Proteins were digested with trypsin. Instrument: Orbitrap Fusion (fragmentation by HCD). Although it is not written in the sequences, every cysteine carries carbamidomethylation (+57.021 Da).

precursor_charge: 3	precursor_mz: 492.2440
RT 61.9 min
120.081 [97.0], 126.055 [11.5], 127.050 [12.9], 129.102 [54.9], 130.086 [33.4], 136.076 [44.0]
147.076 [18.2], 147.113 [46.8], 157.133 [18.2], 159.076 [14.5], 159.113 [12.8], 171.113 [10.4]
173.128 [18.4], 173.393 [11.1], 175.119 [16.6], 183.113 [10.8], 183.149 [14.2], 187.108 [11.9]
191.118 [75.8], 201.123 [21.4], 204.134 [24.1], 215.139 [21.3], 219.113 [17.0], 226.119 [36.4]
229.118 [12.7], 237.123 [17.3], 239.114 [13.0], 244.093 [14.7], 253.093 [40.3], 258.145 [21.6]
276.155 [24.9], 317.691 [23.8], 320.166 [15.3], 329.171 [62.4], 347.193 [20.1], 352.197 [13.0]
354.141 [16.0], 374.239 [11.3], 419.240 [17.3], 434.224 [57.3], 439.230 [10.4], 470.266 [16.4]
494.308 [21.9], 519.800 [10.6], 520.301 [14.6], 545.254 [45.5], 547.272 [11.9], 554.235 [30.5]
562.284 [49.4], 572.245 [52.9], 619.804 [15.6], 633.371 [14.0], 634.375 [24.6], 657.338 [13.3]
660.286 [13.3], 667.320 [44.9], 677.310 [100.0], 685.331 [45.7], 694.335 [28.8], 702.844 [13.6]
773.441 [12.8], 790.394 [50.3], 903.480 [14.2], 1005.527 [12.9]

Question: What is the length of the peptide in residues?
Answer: Peptide length = 13 residues.

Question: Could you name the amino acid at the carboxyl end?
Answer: The residue is lysine (K).

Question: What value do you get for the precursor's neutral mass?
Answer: Evaluating 3 × (m/z − 1.00728) gives 1473.710 Da.

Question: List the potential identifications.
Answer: AFDHTILDQSAEK
ID confidence: 99%

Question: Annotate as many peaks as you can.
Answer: {"147.113": "y1+", "276.155": "y2+", "347.193": "y3+", "434.224": "y4+", "562.284": "y5+", "677.310": "y6+", "790.394": "y7+", "903.480": "y8+", "219.113": "b2+", "572.245": "b5+", "685.331": "b6+", "129.102": "y1-H2O+", "130.086": "y1-NH3+", "258.145": "y2-H2O+", "545.254": "y5-NH3+", "660.286": "y6-NH3+", "619.804": "y11-H2O++", "554.235": "b5-H2O+", "667.320": "b6-H2O+", "191.118": "a2+", "657.338": "a6+", "159.076": "SA internal", "201.123": "LD-CO internal", "215.139": "TI internal", "229.118": "LD internal", "239.114": "HT internal", "244.093": "DQ internal", "253.093": "DH internal", "352.197": "HTI internal", "354.141": "DHT internal", "120.081": "immonium F"}

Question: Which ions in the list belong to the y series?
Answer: y1, y2, y3, y4, y5, y6, y7 and y8.